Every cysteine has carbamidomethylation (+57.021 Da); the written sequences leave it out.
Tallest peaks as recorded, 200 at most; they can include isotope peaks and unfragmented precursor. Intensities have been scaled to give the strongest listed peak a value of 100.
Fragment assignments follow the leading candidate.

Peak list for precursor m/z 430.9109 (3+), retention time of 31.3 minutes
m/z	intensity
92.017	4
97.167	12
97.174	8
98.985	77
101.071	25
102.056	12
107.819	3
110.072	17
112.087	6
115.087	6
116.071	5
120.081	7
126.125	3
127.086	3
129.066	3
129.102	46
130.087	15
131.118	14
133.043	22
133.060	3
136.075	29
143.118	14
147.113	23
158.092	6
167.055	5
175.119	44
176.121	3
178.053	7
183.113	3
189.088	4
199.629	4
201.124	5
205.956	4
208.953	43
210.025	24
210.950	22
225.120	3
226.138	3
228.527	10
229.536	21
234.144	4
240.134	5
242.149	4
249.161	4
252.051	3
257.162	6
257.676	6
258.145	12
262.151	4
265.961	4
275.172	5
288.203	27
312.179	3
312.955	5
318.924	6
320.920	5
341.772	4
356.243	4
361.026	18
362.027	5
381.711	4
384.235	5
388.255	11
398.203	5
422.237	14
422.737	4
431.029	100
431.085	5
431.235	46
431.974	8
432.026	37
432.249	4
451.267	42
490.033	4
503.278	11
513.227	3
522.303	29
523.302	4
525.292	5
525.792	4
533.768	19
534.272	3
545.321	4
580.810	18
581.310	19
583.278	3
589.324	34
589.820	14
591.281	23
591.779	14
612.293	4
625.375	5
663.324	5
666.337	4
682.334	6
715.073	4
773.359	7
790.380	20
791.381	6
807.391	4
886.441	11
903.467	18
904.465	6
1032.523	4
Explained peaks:
101.071 Imm-Q
112.087 Imm-R-17
129.102 y1-18
130.087 y1-17
136.075 Imm-Y
147.113 y1
199.629 b3^2+
225.120 b2-17
242.149 b2
249.161 b4^2+
257.162 y2-18
258.145 y2-17
275.172 y2
384.235 int(QRV)
388.255 y3
503.278 y4
525.292 y8^2+
525.792 y8^2+ isotope
580.810 y9-17^2+
581.310 y9-17^2+ isotope
589.324 y9^2+
625.375 b5
666.337 y5
886.441 b7-17
903.467 b7
904.465 b7 isotope
Hits: {"LQRVQYDLQK": "99%"}
PTMs: none
Elemental formula: C57H95N17O17
Calculated monoisotopic mass: 1289.7092 Da
Precursor mass error: +1.3 ppm
Intensity explained: 26%
Cleavages seen: 9 of 9
Protein: Desmoplakin (DSP, P15924)
Residues: 1507-1516
Protein's organism: Homo sapiens

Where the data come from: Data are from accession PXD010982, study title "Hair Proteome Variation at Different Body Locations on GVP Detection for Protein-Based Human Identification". The sample was sourced from Homo sapiens. The sample: material: hair. Proteins were proteolysed with trypsin. The instrument was Q Exactive, and the fragmentation method was HCD.